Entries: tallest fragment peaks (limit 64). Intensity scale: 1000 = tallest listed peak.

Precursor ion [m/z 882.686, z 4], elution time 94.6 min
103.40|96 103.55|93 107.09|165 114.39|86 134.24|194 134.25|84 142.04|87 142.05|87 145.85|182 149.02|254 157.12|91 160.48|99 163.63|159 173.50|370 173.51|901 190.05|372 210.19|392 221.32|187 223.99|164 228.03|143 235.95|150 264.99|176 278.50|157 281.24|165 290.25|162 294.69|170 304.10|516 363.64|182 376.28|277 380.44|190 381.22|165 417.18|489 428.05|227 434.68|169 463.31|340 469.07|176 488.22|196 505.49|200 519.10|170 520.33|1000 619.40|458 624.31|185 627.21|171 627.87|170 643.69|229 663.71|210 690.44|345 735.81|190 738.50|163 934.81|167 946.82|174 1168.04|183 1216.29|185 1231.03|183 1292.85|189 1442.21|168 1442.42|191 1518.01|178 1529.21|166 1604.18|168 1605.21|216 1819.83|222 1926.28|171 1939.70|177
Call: [Acetyl]-M[Oxidation]NLASQSGEAGAGQLLFANFNQDNTSLAVGSK[TMT6plex] (very likely)
PTMs: acetylation on the N-terminus, oxidation on M1 and a TMT 6/10/11-plex tag on K32
Source protein: Isoform 2 of WD repeat domain phosphoinositide-interacting protein 2 (WIPI2, Q9Y4P8-2)
Taxon: Homo sapiens
Precursor neutral mass: 3526.715 Da
Peak assignments:
y1 376.28
y2 463.31
y3 520.33
y4 619.40
y5 690.44
b1 190.05
b2 304.10
b3 417.18
b4 488.22

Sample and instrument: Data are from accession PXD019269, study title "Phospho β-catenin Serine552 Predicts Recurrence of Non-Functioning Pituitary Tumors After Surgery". The sample under study is from Homo sapiens. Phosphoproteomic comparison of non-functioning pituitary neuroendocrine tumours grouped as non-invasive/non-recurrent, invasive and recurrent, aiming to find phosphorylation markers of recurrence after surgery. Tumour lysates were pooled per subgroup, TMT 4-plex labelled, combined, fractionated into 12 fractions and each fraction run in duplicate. Sample details: material: pituitary tumour tissue; clinical group: non-functioning pituitary tumour; extract: TiO2 phosphopeptide enrichment; tmt channels: non-invasive/non-recurrent (126), invasive (127, 129), recurrent (130); fraction: bRPLC fraction 8. Protein digestion was performed with trypsin. Mass spectrometer: LTQ Orbitrap. Fragmentation method: HCD.